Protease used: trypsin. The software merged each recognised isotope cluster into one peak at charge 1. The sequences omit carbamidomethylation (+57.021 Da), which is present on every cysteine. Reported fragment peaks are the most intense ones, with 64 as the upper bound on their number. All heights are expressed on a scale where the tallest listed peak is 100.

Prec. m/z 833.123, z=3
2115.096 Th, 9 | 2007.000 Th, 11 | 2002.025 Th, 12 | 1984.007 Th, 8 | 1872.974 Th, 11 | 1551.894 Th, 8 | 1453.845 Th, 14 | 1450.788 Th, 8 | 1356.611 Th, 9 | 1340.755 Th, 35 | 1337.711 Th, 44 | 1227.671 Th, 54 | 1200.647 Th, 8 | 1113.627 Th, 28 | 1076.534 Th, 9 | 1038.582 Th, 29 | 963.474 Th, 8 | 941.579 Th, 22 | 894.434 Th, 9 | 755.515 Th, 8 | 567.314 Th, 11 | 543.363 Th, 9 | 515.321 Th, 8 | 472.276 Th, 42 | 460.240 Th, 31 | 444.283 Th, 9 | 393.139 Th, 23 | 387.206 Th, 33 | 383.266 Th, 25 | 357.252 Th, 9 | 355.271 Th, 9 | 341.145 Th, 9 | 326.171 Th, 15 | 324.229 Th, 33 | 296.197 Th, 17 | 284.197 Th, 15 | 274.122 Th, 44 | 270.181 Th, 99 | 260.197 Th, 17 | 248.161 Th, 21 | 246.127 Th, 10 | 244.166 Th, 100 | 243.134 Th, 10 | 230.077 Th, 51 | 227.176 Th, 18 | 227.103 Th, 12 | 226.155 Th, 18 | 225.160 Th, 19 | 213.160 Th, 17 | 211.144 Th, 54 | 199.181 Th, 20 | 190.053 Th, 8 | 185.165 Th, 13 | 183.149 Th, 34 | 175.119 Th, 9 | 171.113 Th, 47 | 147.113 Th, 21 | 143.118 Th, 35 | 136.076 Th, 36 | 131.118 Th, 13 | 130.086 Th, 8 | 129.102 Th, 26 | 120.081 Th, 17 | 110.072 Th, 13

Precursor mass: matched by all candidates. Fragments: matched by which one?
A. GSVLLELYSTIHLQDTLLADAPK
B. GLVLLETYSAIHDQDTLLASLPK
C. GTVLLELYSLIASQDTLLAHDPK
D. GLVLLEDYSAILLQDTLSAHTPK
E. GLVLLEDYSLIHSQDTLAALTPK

It's B: GLVLLETYSAIHDQDTLLASLPK.

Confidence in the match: 0.99
Peak assignments: 110.072 = imm. H, 129.102 = y1-H2O, 130.086 = y1-NH3, 136.076 = imm. Y, 143.118 = a2, 147.113 = y1, 171.113 = b2, 226.155 = y2-H2O, 244.166 = y2, 270.181 = b3, 355.271 = a4, 357.252 = y3, 383.266 = b4, 444.283 = y4, 515.321 = y5, 1200.647 = y11, 1337.711 = y12, 1450.788 = y13, 1872.974 = y17, 1984.007 = y18-H2O, 2002.025 = y18, 2115.096 = y19